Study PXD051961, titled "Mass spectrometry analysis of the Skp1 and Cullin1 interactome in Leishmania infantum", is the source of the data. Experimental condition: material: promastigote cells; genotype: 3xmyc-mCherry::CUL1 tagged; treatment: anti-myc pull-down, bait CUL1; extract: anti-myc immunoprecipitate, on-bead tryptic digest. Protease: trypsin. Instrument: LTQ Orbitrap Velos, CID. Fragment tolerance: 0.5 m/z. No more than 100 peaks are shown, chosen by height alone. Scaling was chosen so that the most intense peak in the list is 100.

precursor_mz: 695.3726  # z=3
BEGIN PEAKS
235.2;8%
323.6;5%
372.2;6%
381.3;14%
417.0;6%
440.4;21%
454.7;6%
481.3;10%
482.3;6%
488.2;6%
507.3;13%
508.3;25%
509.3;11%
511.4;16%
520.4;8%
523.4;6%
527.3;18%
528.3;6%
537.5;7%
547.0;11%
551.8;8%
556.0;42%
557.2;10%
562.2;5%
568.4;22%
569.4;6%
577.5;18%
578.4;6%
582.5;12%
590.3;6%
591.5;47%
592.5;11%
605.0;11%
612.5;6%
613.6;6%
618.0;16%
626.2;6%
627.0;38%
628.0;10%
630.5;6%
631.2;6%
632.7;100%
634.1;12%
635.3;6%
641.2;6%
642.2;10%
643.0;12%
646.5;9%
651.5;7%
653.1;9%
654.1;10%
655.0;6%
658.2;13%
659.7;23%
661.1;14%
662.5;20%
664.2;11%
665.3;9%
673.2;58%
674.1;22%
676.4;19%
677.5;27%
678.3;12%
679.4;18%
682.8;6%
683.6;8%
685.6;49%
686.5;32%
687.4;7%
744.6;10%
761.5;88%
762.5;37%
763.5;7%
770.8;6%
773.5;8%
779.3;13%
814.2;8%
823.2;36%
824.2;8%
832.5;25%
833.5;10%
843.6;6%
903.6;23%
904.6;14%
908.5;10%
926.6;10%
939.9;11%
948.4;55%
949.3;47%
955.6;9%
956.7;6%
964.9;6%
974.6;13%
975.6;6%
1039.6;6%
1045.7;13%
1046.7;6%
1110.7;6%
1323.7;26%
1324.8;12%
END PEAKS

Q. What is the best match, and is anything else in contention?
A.
1) RNPLSPSSSLAAAAPHSPPAR (prob. 0.99)

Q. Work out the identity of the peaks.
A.
y(4) 440.4
y(5) +S 527.3
y(7) +PH 761.5
y(8) +A 832.5
y(9) +A 903.6
y(10) +A 974.6
y(11) +A 1045.7
y(11)++ 523.4
b(4) 481.3
b(5) +S 568.4
b(9) 926.6
b(10) +L 1039.6
b(10)++ 520.4
b(11) +A 1110.7
b(11)++ 556.0
b(12)++ +A 591.5
b(13)++ +A 627.0
b(14) +A 1323.7
b(14)++ 662.5
b(17)++ +PHS 823.2
b(9)-H2O 908.5
b(10)-H2O++ 511.4
b(11)-H2O++ 547.0
b(12)-H2O++ 582.5
b(13)-H2O++ 618.0
b(20)++ or y(20)-H2O++ 955.6
y(5) isotope 528.3
b(5) isotope 569.4
y(7) isotope 762.5
y(8) isotope 833.5
y(9) isotope 904.6
y(10) isotope 975.6
y(11) isotope 1046.7
b(14) isotope 1324.8

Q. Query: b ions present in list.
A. b4, b5, b9, b10, b11, b12, b13, b14 and b17.

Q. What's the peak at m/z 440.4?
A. m/z 440.4 is assigned as y(4), that is, the last 4 residues (PPAR), charge 1+.